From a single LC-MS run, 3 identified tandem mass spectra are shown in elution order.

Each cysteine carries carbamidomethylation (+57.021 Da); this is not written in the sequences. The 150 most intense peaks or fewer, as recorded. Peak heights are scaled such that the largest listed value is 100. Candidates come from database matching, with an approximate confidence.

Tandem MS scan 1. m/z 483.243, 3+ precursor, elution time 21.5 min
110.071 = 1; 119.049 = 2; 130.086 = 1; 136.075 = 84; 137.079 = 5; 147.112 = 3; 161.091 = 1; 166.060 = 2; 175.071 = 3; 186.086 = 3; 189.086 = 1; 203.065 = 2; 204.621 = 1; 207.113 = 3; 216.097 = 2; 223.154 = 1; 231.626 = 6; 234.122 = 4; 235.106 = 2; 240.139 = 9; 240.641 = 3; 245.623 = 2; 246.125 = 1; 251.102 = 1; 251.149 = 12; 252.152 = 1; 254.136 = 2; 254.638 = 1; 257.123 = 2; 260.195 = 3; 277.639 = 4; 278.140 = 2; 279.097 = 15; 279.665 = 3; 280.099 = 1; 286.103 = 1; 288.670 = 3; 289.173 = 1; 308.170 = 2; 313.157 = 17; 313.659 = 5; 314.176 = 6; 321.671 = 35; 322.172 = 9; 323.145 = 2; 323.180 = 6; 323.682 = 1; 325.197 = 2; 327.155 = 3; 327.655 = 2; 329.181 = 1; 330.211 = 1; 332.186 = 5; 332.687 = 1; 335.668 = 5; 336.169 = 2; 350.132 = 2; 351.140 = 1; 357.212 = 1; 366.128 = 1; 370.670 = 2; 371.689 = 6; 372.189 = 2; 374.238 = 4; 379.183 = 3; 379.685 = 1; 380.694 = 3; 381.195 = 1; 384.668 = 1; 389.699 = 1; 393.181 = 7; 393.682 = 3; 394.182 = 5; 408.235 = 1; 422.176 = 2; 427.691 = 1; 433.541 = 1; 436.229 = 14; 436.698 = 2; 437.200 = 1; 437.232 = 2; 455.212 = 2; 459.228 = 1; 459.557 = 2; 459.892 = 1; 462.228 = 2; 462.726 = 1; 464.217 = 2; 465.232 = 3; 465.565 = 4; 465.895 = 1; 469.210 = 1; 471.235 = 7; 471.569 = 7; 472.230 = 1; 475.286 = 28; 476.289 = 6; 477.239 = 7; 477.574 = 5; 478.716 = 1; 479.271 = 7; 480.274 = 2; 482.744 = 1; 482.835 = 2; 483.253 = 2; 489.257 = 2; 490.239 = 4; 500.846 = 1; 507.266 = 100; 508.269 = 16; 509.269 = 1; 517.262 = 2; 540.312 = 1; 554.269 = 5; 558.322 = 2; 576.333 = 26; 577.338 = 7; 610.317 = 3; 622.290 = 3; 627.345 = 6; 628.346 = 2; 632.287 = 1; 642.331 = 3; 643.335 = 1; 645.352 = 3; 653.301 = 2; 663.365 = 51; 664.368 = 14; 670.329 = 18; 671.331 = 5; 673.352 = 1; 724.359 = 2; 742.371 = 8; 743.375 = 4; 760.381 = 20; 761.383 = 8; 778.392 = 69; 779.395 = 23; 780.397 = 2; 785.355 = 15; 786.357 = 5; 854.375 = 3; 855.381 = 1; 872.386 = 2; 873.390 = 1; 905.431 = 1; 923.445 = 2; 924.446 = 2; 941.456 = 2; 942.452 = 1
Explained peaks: [(147.112, "y1 +K"), (260.195, "y2 +L"), (374.238, "y3 +N"), (475.286, "y4 +T"), (576.333, "y5 +T"), (288.670, "y5(2+)"), (663.365, "y6 +S"), (332.186, "y6(2+)"), (778.392, "y7 +D"), (389.699, "y7(2+)"), (941.456, "y8 +Y"), (471.235, "y8(2+)"), (251.149, "b2 +IH"), (308.170, "b3 +G"), (436.229, "b4 +Q"), (507.266, "b5 +A"), (254.136, "b5(2+)"), (670.329, "b6 +Y"), (335.668, "b6(2+)"), (785.355, "b7 +D"), (393.181, "b7(2+)"), (872.386, "b8 +S"), (436.698, "b8(2+)"), (130.086, "y1-NH3"), (357.212, "y3-NH3"), (558.322, "y5-H2O"), (279.665, "y5-H2O(2+)"), (645.352, "y6-H2O"), (323.180, "y6-H2O(2+)"), (760.381, "y7-H2O"), (380.694, "y7-H2O(2+)"), (923.445, "y8-H2O"), (462.228, "y8-H2O(2+)"), (489.257, "b5-H2O"), (490.239, "b5-NH3"), (245.623, "b5-NH3(2+)"), (653.301, "b6-NH3"), (327.155, "b6-NH3(2+)"), (384.668, "b7-NH3(2+)"), (854.375, "b8-H2O"), (427.691, "b8-H2O(2+)"), (223.154, "a2"), (408.235, "a4"), (479.271, "a5"), (642.331, "a6"), (477.239, "precursor-H2O(3+)"), (724.359, "precursor(2+)"), (161.091, "ST-CO internal"), (175.071, "DS-CO internal"), (186.086, "GQ internal"), (189.086, "ST internal"), (203.065, "DS internal"), (207.113, "AY-CO internal"), (216.097, "TN internal"), (235.106, "AY internal"), (251.102, "YD-CO internal"), (257.123, "GQA internal"), (279.097, "YD internal"), (323.145, "HGQ internal"), (329.181, "TNL internal"), (350.132, "AYD internal"), (366.128, "YDS internal"), (394.182, "HGQA internal"), (110.071, "immonium H"), (136.075, "immonium Y"), (137.079, "immonium Y isotope"), (246.125, "b5-NH3(2+) isotope"), (252.152, "b2 isotope"), (254.638, "b5(2+) isotope"), (280.099, "YD internal isotope"), (289.173, "y5(2+) isotope"), (323.682, "y6-H2O(2+) isotope"), (327.655, "b6-NH3(2+) isotope"), (332.687, "y6(2+) isotope"), (336.169, "b6(2+) isotope"), (381.195, "y7-H2O(2+) isotope"), (393.682, "b7(2+) isotope"), (437.200, "b8(2+) isotope"), (437.232, "b4 isotope"), (462.726, "y8-H2O(2+) isotope"), (476.289, "y4 isotope"), (477.574, "precursor-H2O(3+) isotope"), (480.274, "a5 isotope"), (508.269, "b5 isotope"), (509.269, "b5 2nd isotope"), (577.338, "y5 isotope"), (643.335, "a6 isotope"), (664.368, "y6 isotope"), (671.331, "b6 isotope"), (761.383, "y7-H2O isotope"), (779.395, "y7 isotope"), (780.397, "y7 2nd isotope"), (786.357, "b7 isotope"), (855.381, "b8-H2O isotope"), (873.390, "b8 isotope"), (924.446, "y8-H2O isotope"), (942.452, "y8 isotope")]
Proposed sequence: IHGQAYDSTTNLK (prob. 99%)
Bonds covered: 11 of 12; Observed mass: 1446.707 Da

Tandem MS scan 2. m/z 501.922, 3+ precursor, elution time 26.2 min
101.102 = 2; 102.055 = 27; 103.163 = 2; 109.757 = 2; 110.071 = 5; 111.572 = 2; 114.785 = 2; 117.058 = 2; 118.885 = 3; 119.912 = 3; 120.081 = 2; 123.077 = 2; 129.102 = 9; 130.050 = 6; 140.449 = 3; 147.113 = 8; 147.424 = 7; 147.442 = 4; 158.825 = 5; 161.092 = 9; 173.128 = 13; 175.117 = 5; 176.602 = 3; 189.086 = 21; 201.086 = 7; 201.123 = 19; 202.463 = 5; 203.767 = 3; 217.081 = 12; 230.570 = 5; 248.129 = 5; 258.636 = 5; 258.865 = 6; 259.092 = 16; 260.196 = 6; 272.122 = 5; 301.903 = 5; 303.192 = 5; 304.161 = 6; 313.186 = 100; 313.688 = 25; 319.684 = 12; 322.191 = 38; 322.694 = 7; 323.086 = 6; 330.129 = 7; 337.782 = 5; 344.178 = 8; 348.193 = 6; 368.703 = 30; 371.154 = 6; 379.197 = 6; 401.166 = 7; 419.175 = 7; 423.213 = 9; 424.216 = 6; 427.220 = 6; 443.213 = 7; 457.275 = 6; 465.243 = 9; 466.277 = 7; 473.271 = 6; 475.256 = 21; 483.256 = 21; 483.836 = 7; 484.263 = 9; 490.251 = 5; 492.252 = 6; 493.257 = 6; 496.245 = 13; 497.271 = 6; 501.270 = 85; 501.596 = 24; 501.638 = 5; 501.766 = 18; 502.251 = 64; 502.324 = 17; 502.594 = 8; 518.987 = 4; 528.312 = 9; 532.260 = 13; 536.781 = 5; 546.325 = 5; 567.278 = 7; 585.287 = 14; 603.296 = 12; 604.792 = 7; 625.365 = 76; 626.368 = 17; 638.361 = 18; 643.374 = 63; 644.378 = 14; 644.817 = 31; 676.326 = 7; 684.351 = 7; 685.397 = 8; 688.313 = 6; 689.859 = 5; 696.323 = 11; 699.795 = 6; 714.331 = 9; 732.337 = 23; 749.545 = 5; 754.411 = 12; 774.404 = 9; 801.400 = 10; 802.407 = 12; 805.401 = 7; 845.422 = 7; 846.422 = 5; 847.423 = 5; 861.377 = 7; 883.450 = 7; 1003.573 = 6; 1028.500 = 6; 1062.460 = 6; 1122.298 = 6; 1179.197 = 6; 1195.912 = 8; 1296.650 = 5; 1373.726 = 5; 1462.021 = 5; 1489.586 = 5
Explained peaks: [(147.113, "y1 +K"), (260.196, "y2 +I"), (546.325, "y6"), (643.374, "y7 +P"), (322.191, "y7(2+)"), (189.086, "b2 +TS"), (419.175, "b4 +TE"), (532.260, "b5 +L"), (603.296, "b6 +A"), (732.337, "b7 +E"), (861.377, "b8 +E"), (129.102, "y1-H2O"), (457.275, "y5-H2O"), (528.312, "y6-H2O"), (625.365, "y7-H2O"), (313.186, "y7-H2O(2+)"), (754.411, "y8-H2O"), (883.450, "y9-H2O"), (272.122, "b3-H2O"), (401.166, "b4-H2O"), (585.287, "b6-H2O"), (714.331, "b7-H2O"), (161.092, "a2"), (496.245, "precursor-NH3(3+)"), (201.086, "AE internal"), (259.092, "EE internal"), (330.129, "AEE internal"), (344.178, "TEL internal"), (443.213, "ELAE internal"), (497.271, "PATGGI internal"), (102.055, "immonium E"), (313.688, "y7-H2O(2+) isotope"), (322.694, "y7(2+) isotope"), (626.368, "y7-H2O isotope"), (644.378, "y7 isotope")]
Proposed sequence: TSTELAEEPATGGIK (prob. 99%)
Bonds covered: 9 of 14; Observed mass: 1502.744 Da

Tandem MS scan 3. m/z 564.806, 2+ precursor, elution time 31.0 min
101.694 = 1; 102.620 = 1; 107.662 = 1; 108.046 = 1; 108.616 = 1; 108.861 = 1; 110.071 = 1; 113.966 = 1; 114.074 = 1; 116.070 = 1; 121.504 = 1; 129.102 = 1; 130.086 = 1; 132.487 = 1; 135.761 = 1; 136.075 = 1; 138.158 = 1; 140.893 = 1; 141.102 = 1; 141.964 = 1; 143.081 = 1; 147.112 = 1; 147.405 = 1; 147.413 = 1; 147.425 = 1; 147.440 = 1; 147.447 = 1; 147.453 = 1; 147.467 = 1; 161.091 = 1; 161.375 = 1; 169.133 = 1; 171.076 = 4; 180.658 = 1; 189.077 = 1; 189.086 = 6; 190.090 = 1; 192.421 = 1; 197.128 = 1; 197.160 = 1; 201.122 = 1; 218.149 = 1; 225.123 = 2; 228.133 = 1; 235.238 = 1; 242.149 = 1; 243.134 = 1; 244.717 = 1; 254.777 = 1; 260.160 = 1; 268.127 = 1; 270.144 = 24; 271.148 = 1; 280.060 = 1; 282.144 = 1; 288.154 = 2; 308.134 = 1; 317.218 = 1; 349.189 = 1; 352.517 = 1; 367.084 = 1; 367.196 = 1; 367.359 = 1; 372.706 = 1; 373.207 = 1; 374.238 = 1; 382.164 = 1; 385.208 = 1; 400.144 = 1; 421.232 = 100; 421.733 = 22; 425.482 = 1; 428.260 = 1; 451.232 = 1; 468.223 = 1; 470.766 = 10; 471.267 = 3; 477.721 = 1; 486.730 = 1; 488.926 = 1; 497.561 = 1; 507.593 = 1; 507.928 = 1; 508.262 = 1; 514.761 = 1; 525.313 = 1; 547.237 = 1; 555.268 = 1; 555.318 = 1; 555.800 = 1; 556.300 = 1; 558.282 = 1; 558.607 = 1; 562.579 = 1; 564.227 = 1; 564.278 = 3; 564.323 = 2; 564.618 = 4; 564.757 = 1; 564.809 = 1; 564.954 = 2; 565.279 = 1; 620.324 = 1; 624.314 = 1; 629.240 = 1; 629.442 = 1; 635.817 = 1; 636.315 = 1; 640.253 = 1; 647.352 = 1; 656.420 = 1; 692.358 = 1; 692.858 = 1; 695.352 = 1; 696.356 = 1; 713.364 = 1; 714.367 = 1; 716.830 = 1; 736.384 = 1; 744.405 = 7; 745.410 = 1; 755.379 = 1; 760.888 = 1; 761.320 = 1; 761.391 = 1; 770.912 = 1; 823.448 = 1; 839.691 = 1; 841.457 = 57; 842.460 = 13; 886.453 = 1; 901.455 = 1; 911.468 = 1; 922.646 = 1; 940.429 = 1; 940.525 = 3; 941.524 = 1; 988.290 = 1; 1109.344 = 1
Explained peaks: [(147.112, "y1 +K"), (218.149, "y2 +A"), (317.218, "y3 +V"), (374.238, "y4 +G"), (647.352, "y6 +CI"), (744.405, "y7 +P"), (372.706, "y7(2+)"), (841.457, "y8 +P"), (421.232, "y8(2+)"), (940.525, "y9 +V"), (470.766, "y9(2+)"), (189.086, "b2 +ST"), (288.154, "b3 +V"), (385.208, "b4 +P"), (755.379, "b7 +PCI"), (911.468, "b9 +GV"), (129.102, "y1-H2O"), (130.086, "y1-NH3"), (201.122, "y2-NH3"), (171.076, "b2-H2O"), (270.144, "b3-H2O"), (367.196, "b4-H2O"), (161.091, "a2"), (260.160, "a3"), (555.800, "precursor-H2O(2+)"), (564.809, "precursor(2+)"), (169.133, "VP-CO internal"), (197.128, "VP internal"), (228.133, "GVA internal"), (468.223, "PPCI internal"), (624.314, "PPCIGV internal"), (190.090, "b2 isotope"), (271.148, "b3-H2O isotope"), (373.207, "y7(2+) isotope"), (421.733, "y8(2+) isotope"), (471.267, "y9(2+) isotope"), (556.300, "precursor-H2O(2+) isotope"), (745.410, "y7 isotope"), (842.460, "y8 isotope"), (941.524, "y9 isotope")]
Proposed sequence: STVPPCIGVAK (prob. 90%)
Bonds covered: 8 of 10; Observed mass: 1127.597 Da

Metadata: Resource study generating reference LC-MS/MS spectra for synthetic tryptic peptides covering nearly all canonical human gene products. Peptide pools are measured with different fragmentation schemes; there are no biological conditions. Recorded for this sample: run type: standard. The spectra were recorded with HCD fragmentation. These are synthetic peptides, not a digest.